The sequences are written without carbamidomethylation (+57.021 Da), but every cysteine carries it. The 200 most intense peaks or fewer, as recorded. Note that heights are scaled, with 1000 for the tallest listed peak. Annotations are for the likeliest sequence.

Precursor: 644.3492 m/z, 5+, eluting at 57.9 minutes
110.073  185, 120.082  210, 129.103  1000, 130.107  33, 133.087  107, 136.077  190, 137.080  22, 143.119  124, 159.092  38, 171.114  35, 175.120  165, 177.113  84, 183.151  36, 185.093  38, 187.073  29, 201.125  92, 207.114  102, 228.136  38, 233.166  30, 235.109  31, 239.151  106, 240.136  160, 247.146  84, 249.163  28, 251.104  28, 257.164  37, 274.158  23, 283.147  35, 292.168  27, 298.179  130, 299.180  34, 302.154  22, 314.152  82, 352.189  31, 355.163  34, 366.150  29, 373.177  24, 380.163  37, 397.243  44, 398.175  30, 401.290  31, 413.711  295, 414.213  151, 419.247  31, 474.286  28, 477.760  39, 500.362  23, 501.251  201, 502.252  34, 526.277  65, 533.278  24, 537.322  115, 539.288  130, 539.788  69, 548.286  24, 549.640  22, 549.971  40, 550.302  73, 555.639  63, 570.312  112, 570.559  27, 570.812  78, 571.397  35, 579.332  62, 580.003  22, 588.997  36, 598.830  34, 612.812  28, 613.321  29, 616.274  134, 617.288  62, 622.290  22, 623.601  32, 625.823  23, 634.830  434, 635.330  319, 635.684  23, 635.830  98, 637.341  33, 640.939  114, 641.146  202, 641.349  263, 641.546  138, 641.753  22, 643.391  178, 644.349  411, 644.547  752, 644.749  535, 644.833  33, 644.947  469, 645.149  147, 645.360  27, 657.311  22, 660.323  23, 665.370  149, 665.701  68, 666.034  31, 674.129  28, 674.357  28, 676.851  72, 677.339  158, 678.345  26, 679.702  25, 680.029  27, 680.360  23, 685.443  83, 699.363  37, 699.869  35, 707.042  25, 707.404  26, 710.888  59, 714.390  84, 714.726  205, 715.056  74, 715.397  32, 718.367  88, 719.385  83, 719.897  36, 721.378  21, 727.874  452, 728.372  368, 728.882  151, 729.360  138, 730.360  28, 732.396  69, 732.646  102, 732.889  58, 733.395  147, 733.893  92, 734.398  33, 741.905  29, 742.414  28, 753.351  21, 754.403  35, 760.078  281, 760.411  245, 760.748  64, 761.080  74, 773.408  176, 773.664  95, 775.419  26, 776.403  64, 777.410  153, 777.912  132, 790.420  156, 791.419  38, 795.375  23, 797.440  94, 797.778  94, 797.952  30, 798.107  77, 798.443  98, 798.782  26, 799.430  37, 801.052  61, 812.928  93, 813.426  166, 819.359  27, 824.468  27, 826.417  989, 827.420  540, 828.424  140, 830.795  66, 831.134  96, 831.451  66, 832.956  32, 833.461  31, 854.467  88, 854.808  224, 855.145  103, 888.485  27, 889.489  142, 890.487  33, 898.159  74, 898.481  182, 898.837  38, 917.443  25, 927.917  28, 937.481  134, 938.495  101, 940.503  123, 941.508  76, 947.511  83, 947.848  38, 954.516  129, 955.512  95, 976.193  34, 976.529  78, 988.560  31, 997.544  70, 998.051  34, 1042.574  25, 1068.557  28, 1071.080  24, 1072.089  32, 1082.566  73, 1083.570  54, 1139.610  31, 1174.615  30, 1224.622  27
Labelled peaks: 175.120 -> y1 | 501.251 -> y3 | 616.274 -> y4 | 729.360 -> y5 | 826.417 -> y6 | 413.711 -> y6 2+ | 954.516 -> y7 | 477.760 -> y7 2+ | 1082.566 -> y8 | 699.363 -> y11 2+ | 727.874 -> y12 2+ | 777.410 -> y13 2+ | 812.928 -> y14 2+ | 997.544 -> y18 2+ | 665.370 -> y18 3+ | 1071.080 -> y19 2+ | 714.390 -> y19 3+ | 1139.610 -> y20 2+ | 760.078 -> y20 3+ | 830.795 -> y22 3+ | 854.467 -> y23 3+ | 898.159 -> y24 3+ | 976.193 -> y26 3+ | 292.168 -> b2 | 526.277 -> b4 | 657.311 -> b5 | 940.503 -> b8 | 539.288 -> b9 2+ | 1224.622 -> b10 | 676.851 -> b12 2+ | 733.395 -> b13 2+ | 797.440 -> b14 2+ | 832.956 -> b15 2+ | 555.639 -> b15 3+ | 679.702 -> b19 3+ | 937.481 -> y7-NH3 | 533.278 -> y8-NH3 2+ | 274.158 -> b2-H2O | 640.939 -> precursor-NH3 5+ | 644.349 -> precursor 5+ | 143.119 -> internal-AV-CO | 171.114 -> internal-AV | 187.073 -> internal-GE | 207.114 -> internal-SF-CO | 228.136 -> internal-VQ | 235.109 -> internal-SF | 251.104 -> internal-YS | 257.164 -> internal-QK | 302.154 -> internal-MAV | 366.150 -> internal-SFM | 373.177 -> internal-VGES | 380.163 -> internal-YSF-H2O | 398.175 -> internal-YSF | 110.073 -> H immonium | 120.082 -> F immonium | 136.077 -> Y immonium | 137.080 -> Y immonium 13C | 414.213 -> y6 2+ 13C | 502.252 -> y3 13C | 539.788 -> b9 2+ 13C | 641.146 -> precursor-NH3 5+ 13C | 641.349 -> precursor-NH3 5+ 13C2 | 641.546 -> precursor-NH3 5+ 13C3 | 644.547 -> precursor 5+ 13C | 644.749 -> precursor 5+ 13C2 | 644.947 -> precursor 5+ 13C3 | 665.701 -> y18 3+ 13C | 666.034 -> y18 3+ 13C2 | 699.869 -> y11 2+ 13C | 714.726 -> y19 3+ 13C | 715.056 -> y19 3+ 13C2 | 728.372 -> y12 2+ 13C | 730.360 -> y5 13C | 733.893 -> b13 2+ 13C | 734.398 -> b13 2+ 13C2 | 760.411 -> y20 3+ 13C | 760.748 -> y20 3+ 13C2 | 761.080 -> y20 3+ 13C3 | 777.912 -> y13 2+ 13C | 813.426 -> y14 2+ 13C | 827.420 -> y6 13C | 828.424 -> y6 13C2 | 831.134 -> y22 3+ 13C | 833.461 -> b15 2+ 13C | 854.808 -> y23 3+ 13C | 855.145 -> y23 3+ 13C2 | 941.508 -> b8 13C | 955.512 -> y7 13C | 976.529 -> y26 3+ 13C | 998.051 -> y18 2+ 13C | 1083.570 -> y8 13C
Plausible peptides:
1. KYSFMAVIHFAGLKAVGESVQKPLDYYR [99%]
Modified residues: none
Elemental formula: C151H229N37O39S
Calculated mass: 3216.6794 Da
Matched intensity: 61%
Bonds covered: 21 of 27
Protein's organism: Homo sapiens
Observed mass: 3216.710 Da

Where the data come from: The sample derives from Homo sapiens. Digest: trypsin. The experiment used HCD for fragmentation.